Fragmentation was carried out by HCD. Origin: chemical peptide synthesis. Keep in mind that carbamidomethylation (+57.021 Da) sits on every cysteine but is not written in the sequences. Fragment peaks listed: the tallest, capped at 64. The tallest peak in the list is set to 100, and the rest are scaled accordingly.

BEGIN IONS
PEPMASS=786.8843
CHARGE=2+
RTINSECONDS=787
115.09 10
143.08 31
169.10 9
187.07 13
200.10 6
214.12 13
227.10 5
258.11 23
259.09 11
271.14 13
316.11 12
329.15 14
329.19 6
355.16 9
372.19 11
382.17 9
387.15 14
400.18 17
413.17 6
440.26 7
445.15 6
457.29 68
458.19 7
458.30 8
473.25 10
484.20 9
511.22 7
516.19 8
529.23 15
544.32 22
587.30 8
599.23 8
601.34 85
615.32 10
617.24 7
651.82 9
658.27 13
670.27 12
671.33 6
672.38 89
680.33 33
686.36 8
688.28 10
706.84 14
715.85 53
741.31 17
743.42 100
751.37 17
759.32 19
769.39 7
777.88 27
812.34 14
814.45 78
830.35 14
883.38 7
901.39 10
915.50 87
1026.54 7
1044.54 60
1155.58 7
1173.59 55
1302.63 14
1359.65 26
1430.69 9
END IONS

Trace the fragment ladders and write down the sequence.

Given a precursor m/z of 786.8843 and a charge of 2+, the neutral mass equals 1571.754 Da.

The y ions, taken from the C-terminus, build up from water plus a proton (19.018):
y ion 457.29: +438.27 = an open gap
y ion 544.32: +87.03 = S
y ion 601.34: +57.02 = G
y ion 672.38: +71.04 = A
y ion 743.42: +71.04 = A
y ion 814.45: +71.03 = A
y ion 915.50: +101.05 = T
y ion 1044.54: +129.04 = E
y ion 1173.59: +129.05 = E
y ion 1302.63: +129.04 = E
y ion 1359.65: +57.02 = G
y ion 1430.69: +71.04 = A
Remaining mass between the last y ion and MH+: 142.07 = a gap consistent with A + A

Reading the b ions from the N-terminus, with a proton (1.007) as the start:
b2 143.08: +142.07 = a gap consistent with A + A
b3 214.12: +71.04 = A
b4 271.14: +57.02 = G
b5 400.18: +129.04 = E
b6 529.23: +129.05 = E
b7 658.27: +129.04 = E
b8 759.32: +101.05 = T
b9 830.35: +71.03 = A
b10 901.39: +71.04 = A

Together the steps give <142.07>AGEEETAAAGS<438.27>, with each open stretch written as its mass.

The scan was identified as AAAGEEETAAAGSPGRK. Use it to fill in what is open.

The gap of 142.07 is AA, calculated 142.074.
The gap of 438.27 is PGRK, calculated 438.270.
The whole peptide comes to 1571.754 Da, against 1571.754 measured.

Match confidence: 99%
Peak identities: 115.09 a2, 143.08 b2, 187.07 GE internal, 200.10 AAG internal, 214.12 b3, 258.11 AGE internal, 259.09 EE internal, 271.14 b4, 316.11 GEE internal, 329.15 AAGE internal, 372.19 a5, 382.17 b5-H2O, 387.15 AGEE internal, 400.18 b5, 440.26 y4-NH3, 445.15 GEEE internal, 457.29 y4, 511.22 b6-H2O, 529.23 b6, 544.32 y5, 587.30 y12++, 601.34 y6, 651.82 y13++, 658.27 b7, 671.33 y14-H2O++, 672.38 y7, 680.33 y14++, 706.84 y15-H2O++, 715.85 y15++, 741.31 b8-H2O, 743.42 y8, 751.37 y16++, 759.32 b8, 777.88 parent-H2O++, 812.34 b9-H2O, 814.45 y9, 830.35 b9, 883.38 b10-H2O, 901.39 b10, 915.50 y10, 1026.54 y11-H2O, 1044.54 y11, 1155.58 y12-H2O, 1173.59 y12, 1302.63 y13, 1359.65 y14, 1430.69 y15